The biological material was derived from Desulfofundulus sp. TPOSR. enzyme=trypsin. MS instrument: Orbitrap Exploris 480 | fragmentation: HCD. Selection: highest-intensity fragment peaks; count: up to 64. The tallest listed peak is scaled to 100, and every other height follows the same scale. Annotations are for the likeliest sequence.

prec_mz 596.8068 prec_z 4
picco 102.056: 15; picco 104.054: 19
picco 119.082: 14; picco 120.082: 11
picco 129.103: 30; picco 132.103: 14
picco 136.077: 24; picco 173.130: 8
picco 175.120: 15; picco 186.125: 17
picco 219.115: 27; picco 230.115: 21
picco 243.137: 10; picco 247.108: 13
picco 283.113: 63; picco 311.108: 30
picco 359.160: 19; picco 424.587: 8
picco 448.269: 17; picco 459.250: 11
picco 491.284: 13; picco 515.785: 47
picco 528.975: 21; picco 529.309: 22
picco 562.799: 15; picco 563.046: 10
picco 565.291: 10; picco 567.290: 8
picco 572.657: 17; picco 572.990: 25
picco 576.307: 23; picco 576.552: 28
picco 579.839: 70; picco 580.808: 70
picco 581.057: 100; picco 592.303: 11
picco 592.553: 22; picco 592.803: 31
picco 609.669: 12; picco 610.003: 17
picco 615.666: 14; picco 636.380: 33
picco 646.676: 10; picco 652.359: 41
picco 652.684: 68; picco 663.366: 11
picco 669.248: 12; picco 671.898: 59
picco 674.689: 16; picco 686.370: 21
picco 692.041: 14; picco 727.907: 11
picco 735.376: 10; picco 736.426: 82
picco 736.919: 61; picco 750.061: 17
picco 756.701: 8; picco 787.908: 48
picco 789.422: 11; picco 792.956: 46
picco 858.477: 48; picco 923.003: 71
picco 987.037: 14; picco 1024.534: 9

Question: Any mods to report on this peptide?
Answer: Yes. Reportable: oxidation on M1.

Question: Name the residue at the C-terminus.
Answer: Arginine, symbol R.

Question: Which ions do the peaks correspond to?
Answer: 102.056 Imm-E, 104.054 Imm-M, 136.077 Imm-Y, 175.120 y1, 230.115 int(TQ), 243.137 int(LE), 247.108 b2-CH4SO, 283.113 a2, 311.108 b2, 359.160 int(TQE), 424.587 y10^3+, 448.269 y11^3+, 459.250 y7^2+, 491.284 y12^3+, 515.785 y8^2+, 528.975 y13^3+, 529.309 y13^3+ M+1, 572.657 y14^3+, 572.990 y14^3+ M+1, 579.839 y9^2+, 580.808 precursor-CH4SO^4+, 581.057 precursor-CH4SO^4+ M+1, 592.303 precursor-H2O^4+, 592.553 precursor-NH3^4+, 592.803 precursor-NH3^4+ M+1, 615.666 y15^3+, 636.380 y10^2+, 669.248 b5, 671.898 y11^2+, 692.041 y17^3+, 727.907 y12-NH3^2+, 736.426 y12^2+, 792.956 y13^2+, 858.477 y14^2+, 923.003 y15^2+, 987.037 y16^2+

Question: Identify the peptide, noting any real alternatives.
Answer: M[Oxidation]YTQEMLEAIKLVEQTRER
Probability: 99%

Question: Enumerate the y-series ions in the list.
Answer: y1, y7, y8, y9, y10, y11, y12, y13, y14, y15, y16 and y17.